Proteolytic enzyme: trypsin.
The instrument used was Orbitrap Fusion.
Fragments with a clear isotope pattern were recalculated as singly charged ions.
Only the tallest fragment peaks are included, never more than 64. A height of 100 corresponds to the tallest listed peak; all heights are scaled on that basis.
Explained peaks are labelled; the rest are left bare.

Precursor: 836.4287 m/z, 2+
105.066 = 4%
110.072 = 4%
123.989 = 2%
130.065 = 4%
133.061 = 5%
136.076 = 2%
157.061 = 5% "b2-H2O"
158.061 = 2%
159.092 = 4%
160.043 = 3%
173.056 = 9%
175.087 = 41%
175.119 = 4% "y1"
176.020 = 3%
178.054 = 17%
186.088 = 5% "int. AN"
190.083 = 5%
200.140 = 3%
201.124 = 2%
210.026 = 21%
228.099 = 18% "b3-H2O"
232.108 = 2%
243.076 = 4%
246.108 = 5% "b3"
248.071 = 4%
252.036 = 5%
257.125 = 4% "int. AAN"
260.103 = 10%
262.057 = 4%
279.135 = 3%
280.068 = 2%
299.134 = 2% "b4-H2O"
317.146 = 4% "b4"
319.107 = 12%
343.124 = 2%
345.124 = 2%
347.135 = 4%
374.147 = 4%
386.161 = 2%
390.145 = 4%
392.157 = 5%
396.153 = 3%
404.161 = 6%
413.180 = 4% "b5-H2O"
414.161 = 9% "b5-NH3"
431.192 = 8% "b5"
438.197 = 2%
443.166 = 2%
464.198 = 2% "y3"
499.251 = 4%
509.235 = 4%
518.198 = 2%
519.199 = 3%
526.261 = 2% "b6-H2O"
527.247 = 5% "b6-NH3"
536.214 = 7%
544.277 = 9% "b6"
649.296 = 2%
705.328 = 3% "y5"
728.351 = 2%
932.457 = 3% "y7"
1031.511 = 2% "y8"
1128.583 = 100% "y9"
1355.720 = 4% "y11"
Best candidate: SSAANIPVNLQLC(+57.02)ER (99%)
PTMs: carbamidomethylation on C13 | Formula: C69H118N22O24S | Theoretical neutral mass: 1670.8410 Da | Precursor error: +1.1 ppm | Intensity explained: 45% | Bonds covered: 9 of 14